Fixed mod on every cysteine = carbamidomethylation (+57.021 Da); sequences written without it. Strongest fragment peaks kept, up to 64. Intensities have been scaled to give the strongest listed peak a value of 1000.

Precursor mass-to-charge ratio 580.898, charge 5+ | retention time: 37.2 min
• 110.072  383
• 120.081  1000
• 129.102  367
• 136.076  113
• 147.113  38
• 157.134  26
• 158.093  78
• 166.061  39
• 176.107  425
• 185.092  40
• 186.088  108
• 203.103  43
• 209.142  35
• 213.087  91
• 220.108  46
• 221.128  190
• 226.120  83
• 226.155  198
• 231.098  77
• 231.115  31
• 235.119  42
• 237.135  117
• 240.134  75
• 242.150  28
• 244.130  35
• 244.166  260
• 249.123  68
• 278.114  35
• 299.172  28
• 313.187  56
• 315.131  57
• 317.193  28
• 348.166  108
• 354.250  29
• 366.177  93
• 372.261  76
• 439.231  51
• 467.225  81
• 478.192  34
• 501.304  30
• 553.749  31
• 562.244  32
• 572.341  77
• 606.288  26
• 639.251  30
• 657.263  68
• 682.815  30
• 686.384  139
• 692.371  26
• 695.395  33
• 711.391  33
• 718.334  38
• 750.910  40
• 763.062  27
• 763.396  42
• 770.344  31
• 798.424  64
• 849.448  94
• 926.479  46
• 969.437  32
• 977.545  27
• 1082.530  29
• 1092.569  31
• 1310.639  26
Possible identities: {"FTEVHPDYGSHIQALLDKYNAEKPK": "very strong, 99%"}
Modified residues: none
Chemical formula: C132H198N34O40
Share of listed intensity explained: 78%
Bonds covered: 13 of 24
From protein: Catalase (CAT, P04040)
Position in protein: 482-506
Organism: Homo sapiens
Order taken from the database: F1-T2, E3-H5, P6-D7, Y8-Q13, A14-L16
Peaks accounted for: 120.081 = imm(F) | 110.072 = imm(H) | 129.102 = y1-H2O | 244.166 = y2 | 226.155 = y2-H2O | 221.128 = a2 | 686.384 = y6 | 237.135 = VH internal | 136.076 = imm(Y) | 186.088 = NA internal | 348.166 = EVH-H2O internal | 849.448 = y7 | 366.177 = EVH internal | 213.087 = PD internal | 467.225 = TEVH internal | 158.093 = NA-CO internal | 231.098 = TE internal | 572.341 = y5 | 372.261 = y3 | 249.123 = b2 | 657.263 = PDYGSH internal | 315.131 = NAE internal | 313.187 = IQA internal | 203.103 = TE-CO internal | 235.119 = HP internal | 763.396 = y20^3 iso1 | 750.910 = y13-NH3^2 | 185.092 = PD-CO internal | 147.113 = y1 | 244.130 = DK internal | 278.114 = YN internal | 478.192 = YNAE internal | 695.395 = y12^2 | 231.115 = b2-H2O | 1092.569 = y9 | 501.304 = y4 | 354.250 = y3-H2O | 242.150 = y4-H2O^2 | 763.062 = y20^3 | 977.545 = y8 | 692.371 = y18^3

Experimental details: Sample source (organism): Homo sapiens. Fragmentation method: HCD.